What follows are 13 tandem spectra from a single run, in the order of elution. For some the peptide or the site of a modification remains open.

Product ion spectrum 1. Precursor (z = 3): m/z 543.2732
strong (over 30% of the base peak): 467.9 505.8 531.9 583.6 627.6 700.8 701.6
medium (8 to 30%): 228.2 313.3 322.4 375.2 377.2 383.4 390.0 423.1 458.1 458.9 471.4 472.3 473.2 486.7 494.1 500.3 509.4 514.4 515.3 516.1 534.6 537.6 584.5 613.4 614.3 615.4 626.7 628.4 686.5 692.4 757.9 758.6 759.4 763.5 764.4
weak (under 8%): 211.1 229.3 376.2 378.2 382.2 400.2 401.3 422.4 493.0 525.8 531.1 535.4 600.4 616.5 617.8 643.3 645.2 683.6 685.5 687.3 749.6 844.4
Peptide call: LNFSHGKAEEHMAR as its M+1 isotope (very strong)
Mods: none | Elemental formula: C69H107N23O21S | Explained intensity: 18%
Matched peaks: y12++ 700.8, y10++ 583.6, b2 228.2, y4 514.4, y3 377.2, y8++ 486.7, b3 375.2, y5++ 322.4, y7++ 422.4, b9++ 493.0, b2-NH3 211.1, y5 643.3

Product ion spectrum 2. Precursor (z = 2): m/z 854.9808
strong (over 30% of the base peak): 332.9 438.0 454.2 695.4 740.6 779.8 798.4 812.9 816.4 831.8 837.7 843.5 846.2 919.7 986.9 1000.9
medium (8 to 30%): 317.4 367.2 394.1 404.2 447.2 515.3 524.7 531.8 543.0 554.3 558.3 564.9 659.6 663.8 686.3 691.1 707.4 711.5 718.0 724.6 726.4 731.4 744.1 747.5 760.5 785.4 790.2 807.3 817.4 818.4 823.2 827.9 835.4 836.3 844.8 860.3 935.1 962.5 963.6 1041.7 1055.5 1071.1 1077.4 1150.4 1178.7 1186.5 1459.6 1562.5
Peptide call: STQKITSAMEKVAVSK as its M+1 isotope (weak)
Matched peaks: y11 1150.4, b3 317.4, y7 760.5, b10 1077.4, y4 404.2, b5 558.3, y9 962.5

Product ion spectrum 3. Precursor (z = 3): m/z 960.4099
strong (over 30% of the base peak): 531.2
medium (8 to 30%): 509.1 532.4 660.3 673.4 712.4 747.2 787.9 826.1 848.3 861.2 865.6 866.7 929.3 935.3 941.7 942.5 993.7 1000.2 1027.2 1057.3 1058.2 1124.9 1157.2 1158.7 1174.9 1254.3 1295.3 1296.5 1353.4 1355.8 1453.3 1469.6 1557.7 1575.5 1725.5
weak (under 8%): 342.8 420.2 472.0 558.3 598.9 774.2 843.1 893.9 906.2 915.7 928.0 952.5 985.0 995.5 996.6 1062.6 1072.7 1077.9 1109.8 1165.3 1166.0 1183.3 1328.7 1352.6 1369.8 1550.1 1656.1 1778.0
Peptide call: RYGNDGYGENQNTGGNWM[Oxidation]TSEPGSDR as its M+1 isotope (strong)
Mods: oxidation on M18 | Elemental formula: C116H168N38O47S | Explained intensity: 39% | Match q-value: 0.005
Matched peaks: y5 531.2, y5 M+1 532.4, b21++ 1174.9, b17++ 942.5, b11 1254.3, y8 848.3, y6 660.3, b13 1469.6, y7 747.2, b7 826.1, y11 or b24++ 1295.3, y19++ 1027.2, b19-H2O++ 1057.3, b20++ 1109.8, y9 995.5

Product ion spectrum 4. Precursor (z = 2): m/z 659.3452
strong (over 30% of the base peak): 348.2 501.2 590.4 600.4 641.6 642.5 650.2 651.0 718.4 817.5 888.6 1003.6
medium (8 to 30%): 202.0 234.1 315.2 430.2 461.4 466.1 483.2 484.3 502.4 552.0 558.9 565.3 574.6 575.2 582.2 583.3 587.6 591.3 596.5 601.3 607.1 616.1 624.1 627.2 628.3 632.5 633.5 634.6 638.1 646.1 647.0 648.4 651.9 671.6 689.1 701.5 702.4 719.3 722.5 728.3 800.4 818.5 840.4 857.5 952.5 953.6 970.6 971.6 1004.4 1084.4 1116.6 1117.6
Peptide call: SNLDAVQQ[Deamidated]LNSK (very strong)
Mods: deamidation on Q8 | Elemental formula: C54H92N16O22 | Explained intensity: 61% | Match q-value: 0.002
Matched peaks: y6 718.4, y7 817.5, parent-H2O++ 650.2, y5 590.4, b6 600.4, y3 348.2, y8 888.6, y9 1003.6, b5 501.2, y4 461.4, b6-NH3 583.3, y6 M+1 719.3, b9 970.6, y10++ 558.9, b3 315.2, y7 M+1 818.5, b5-NH3 484.3, y10 1116.6, b7 728.3, b8-NH3 840.4, b6 M+1 601.3, y5 M+1 591.3, y7-NH3 800.4, b5 M+1 502.4, b8 857.5, b9-H2O 952.5, y2 234.1, b5-H2O 483.2, b2 202.0, y11++ 616.1, b4 430.2, y10 M+1 1117.6, b9 M+1 971.6

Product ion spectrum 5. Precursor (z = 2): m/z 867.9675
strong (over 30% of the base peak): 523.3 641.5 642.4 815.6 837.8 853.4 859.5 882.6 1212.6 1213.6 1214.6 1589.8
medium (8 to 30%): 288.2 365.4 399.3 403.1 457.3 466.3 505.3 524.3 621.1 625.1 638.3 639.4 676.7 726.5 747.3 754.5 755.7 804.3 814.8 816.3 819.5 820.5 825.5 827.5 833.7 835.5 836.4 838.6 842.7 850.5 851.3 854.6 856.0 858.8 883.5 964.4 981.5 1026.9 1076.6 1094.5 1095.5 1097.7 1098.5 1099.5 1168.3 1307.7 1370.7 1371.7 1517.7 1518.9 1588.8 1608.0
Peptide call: no peptide assigned

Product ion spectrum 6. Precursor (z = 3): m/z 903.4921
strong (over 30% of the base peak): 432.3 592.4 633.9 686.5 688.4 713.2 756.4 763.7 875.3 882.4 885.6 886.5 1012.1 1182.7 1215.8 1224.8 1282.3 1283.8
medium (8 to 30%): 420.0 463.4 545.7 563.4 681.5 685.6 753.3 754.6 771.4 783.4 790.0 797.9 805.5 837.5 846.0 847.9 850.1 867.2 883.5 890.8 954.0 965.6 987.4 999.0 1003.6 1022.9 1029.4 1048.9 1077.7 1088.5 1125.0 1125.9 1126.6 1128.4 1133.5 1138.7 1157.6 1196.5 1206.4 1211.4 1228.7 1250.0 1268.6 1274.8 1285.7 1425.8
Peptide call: VAKPLREMGAEIETGPEGRPPMTIK as its M+1 isotope (weak)
Matched peaks: y11 or b11 1182.7, y14++ or b14++ 763.7, b13++ 713.2, y6 686.5, b23-H2O++ 1215.8, y12 1283.8, b23++ 1224.8, b14-H2O++ or y14-H2O++ 754.6, b8++ 463.4, b9-NH3 965.6, y10++ 563.4

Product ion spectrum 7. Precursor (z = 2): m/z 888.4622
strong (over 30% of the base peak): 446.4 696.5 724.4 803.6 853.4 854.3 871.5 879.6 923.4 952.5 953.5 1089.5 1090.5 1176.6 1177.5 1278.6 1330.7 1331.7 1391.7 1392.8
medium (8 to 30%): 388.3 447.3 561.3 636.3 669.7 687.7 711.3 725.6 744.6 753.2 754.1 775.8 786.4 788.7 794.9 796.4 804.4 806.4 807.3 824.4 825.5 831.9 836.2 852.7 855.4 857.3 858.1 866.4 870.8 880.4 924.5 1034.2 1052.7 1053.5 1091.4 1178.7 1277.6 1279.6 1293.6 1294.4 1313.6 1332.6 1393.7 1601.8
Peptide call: GITINTSHVEYDSAVR[Methyl] (moderate); or GITINTSHVEYD[Methyl]SAVR (very weak)
Matched peaks (first sequence): y4 446.4, y7 853.4, y14++ 803.6, y9 1089.5, y8 952.5, y10 1176.6, y9 M+1 1090.5, parent-H2O++ 879.6, y10 M+1 1177.5, b12 1330.7, y8 M+1 953.5, y6 724.4, y7 M+1 854.3, b12 M+1 1331.7, y12 1391.7, b9 923.4, y12++ 696.5, y13++ 753.2, b9 M+1 924.5, y11 1277.6, b8 824.4, y6 M+1 725.6, y5 561.3, y4 M+1 447.3, b8-H2O 806.4, b10 1052.7, b8-H2O M+1 807.3, b12-NH3 1313.6

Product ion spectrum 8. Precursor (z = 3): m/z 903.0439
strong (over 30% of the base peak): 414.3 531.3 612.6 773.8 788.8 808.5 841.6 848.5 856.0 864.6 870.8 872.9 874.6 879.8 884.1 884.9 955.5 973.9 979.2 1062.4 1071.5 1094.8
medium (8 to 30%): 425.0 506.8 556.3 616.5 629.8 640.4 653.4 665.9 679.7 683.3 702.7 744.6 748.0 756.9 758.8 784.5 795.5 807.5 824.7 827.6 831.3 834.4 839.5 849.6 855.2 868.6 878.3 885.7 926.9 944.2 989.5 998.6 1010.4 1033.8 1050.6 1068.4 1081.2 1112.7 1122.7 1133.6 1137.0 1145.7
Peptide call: YGNDGYGENQNTGGNWMTSEPGSDR as its M+1 isotope (strong)
Mods: none | Elemental formula: C110H156N34O45S | Explained intensity: 15% | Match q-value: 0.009
Matched peaks: y5 531.3, b16++ 864.6, y9 979.2, y8 848.5, y14++ 748.0, y11++ 640.4, b21++ 1137.0, y8-NH3 831.3

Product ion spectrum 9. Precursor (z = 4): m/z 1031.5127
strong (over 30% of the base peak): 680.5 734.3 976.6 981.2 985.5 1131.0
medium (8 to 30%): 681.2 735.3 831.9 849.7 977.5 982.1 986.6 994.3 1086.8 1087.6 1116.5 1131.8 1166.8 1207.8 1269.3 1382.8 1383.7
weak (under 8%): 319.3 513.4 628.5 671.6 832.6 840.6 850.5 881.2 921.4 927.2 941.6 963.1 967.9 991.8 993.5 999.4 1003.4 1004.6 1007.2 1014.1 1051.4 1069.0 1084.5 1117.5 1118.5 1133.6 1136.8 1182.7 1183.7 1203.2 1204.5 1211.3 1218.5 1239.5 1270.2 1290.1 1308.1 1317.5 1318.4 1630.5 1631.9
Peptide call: AN[Deamidated]AVRDVLVNEYGVEGNRVDSVGYGESRPVADNATESGR (moderate); or ANAVRDVLVN[Deamidated]EYGVEGNRVDSVGYGESRPVADNATESGR (very weak)
Matched peaks (first sequence): b32+++ 1131.0, y7 734.3, y19++ 976.6, y13++ 680.5, y28+++ 981.2, b20++ 1086.8, b26++ 1382.8, y7 M+1 735.3, b36+++ 1269.3, y8 849.7, y11 1116.5, y24+++ 831.9, b11 1182.7, y11 M+1 1117.5, y8 M+1 850.5, b6 628.5, b11 M+1 1183.7, b5 513.4, y23++ 1218.5, y3 319.3, b8 840.6

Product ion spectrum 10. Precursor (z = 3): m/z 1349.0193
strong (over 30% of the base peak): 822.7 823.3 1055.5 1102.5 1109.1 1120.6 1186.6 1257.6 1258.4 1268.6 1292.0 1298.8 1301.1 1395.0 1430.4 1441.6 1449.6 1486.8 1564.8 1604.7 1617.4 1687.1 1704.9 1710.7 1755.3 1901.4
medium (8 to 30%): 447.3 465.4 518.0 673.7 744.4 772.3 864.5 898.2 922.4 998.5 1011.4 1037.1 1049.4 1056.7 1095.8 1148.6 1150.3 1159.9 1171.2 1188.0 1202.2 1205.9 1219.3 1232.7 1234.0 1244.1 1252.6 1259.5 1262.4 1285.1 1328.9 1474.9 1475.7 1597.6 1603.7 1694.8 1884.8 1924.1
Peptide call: MQFQHATASALAPQTEDGDLEVVEEPQAGAVPVRPEPK as its M+2 isotope (moderate); or MQFQHATASALAPQTEDGDLEVVEEPQ[Deamidated]AGAVPVRPEPK as its M+1 isotope (very weak)
Matched peaks (first sequence): b10-H2O 1055.5, y7 822.7, b11 1186.6, b12 1257.6, y11 1120.6, y34++ 1755.3, y30++ 1564.8, b24++ 1285.1, y13++ 673.7, y10 1049.4, b10-H2O M+1 1056.7, y15 1603.7, b16-H2O 1694.8, y14 1474.9, b22++ 1171.2, b18 1884.8

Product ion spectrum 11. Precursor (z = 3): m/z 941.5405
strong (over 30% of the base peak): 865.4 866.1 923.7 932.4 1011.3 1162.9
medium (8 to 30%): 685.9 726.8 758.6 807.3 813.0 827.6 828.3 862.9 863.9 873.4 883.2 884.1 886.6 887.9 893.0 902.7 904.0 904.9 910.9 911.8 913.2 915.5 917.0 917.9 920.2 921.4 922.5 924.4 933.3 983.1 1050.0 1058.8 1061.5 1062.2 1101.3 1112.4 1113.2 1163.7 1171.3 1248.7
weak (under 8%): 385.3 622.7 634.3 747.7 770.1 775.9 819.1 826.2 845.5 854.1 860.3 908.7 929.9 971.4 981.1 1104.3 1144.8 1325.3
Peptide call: ILTGITTTGTPHLGNYAGAIRPAIVASR as its M+1 isotope (strong)
Mods: none | Elemental formula: C125H209N37O37 | Explained intensity: 28% | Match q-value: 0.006
Matched peaks: y18++ 932.4, y26+++ 866.1, y20++ 1011.3, y23++ 1162.9, y22++ 1112.4, y21++ 1061.5, y15++ 758.6, b4 385.3

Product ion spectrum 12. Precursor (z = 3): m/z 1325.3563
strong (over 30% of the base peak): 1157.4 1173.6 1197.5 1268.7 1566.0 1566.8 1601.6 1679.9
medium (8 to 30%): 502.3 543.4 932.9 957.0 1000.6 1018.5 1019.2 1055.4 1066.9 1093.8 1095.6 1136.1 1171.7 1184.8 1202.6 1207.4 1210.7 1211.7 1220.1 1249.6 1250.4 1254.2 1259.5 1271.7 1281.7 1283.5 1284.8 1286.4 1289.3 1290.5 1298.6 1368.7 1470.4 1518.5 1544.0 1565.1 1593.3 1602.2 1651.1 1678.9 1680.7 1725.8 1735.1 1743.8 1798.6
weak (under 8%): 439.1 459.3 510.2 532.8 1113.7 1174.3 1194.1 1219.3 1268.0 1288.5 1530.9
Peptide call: YLVLQGVAPGQLELVSYGKERPVATGN[Deamidated]DEQSWAQNR (weak); or YLVLQGVAPGQLELVSYGKERPVATGNDEQSWAQN[Deamidated]R (very weak); or YLVLQGVAPGQLELVSYGKERPVATGNDEQSWAQ[Deamidated]NR (very weak); or YLVLQGVAPGQLELVSYGKERPVATGNDEQ[Deamidated]SWAQNR (very weak)
Matched peaks (first sequence): y29++ 1601.6, y28++ 1566.0, y21++ 1197.5, b31++ or y30++ 1651.1, a12 1211.7, y8 1018.5, b32++ or y32++ 1743.8, b24++ 1284.8, b23++ 1249.6, b13 1368.7, y11-NH3 1288.5, y8++ 510.2

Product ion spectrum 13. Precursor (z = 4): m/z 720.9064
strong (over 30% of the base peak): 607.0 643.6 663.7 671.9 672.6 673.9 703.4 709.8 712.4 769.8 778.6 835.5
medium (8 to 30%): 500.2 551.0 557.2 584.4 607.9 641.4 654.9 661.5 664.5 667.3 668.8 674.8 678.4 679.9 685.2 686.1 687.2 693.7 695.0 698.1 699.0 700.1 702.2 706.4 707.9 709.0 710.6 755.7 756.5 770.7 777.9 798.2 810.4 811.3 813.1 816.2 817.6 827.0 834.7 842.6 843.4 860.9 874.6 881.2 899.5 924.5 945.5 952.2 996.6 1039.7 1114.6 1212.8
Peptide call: DAGIDVGKIDEVILVGGQTRMPLVQQK as its M+1 isotope (strong)
Mods: none | Elemental formula: C125H215N35O40S | Explained intensity: 30% | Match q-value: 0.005
Matched peaks: y12++ 671.9, b13++ 663.7, y11++ 643.6, b12++ 607.0, y6 712.4, b15++ 769.8, y15++ 834.7, b16++ 798.2, y14++ 777.9

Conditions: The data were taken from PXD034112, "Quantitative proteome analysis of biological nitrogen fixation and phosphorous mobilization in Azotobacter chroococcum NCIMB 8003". For digestion, trypsin was used. Fragmentation: CID; instrument: Orbitrap Fusion. Expect fragment mass errors of up to 0.5 m/z.